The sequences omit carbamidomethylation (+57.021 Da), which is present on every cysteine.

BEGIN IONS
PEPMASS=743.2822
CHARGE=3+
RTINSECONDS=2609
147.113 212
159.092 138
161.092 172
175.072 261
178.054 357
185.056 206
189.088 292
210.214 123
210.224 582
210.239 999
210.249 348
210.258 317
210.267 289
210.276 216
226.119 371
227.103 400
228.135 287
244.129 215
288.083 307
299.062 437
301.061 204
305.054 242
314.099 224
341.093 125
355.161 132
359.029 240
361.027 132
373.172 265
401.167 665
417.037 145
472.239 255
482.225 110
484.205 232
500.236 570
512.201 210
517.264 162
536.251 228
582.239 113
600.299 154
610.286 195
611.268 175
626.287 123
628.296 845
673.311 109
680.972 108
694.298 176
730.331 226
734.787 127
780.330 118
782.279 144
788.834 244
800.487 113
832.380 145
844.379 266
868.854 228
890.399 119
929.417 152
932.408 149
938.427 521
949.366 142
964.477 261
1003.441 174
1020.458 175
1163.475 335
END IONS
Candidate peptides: {"DSECCGDQLCAW[+15.9949]GHCTQK": "90%"}
Share of listed intensity explained: 19%
From protein: Dickkopf-related protein 3 (Dkk3, Q9QUN9)
Location: 181-198
Protein's organism: Mus musculus
Precursor neutral mass: 2226.825 Da
Order taken from the database: D1-C4, G6-L9, C15-Q17
Annotated peaks: 147.113 = y1 | 159.092 = Imm-W | 175.072 = a2 | 185.056 = b2-H2O | 314.099 = b3-H2O | 536.251 = y4 | 582.239 = y9++ | 673.311 = y5 | 694.298 = y11-NH3++ | 730.331 = y6 | 780.330 = y13-NH3++ | 788.834 = y13++ | 868.854 = y14++ | 932.408 = y7 | 1003.441 = y8 | 1163.475 = y9

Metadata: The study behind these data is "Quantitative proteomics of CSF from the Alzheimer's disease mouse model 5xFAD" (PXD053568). The analysed material came from Mus musculus. Experimental condition: material: cerebrospinal fluid. Proteins were digested with trypsin. Spectra from Q Exactive HF, fragmentation method HCD.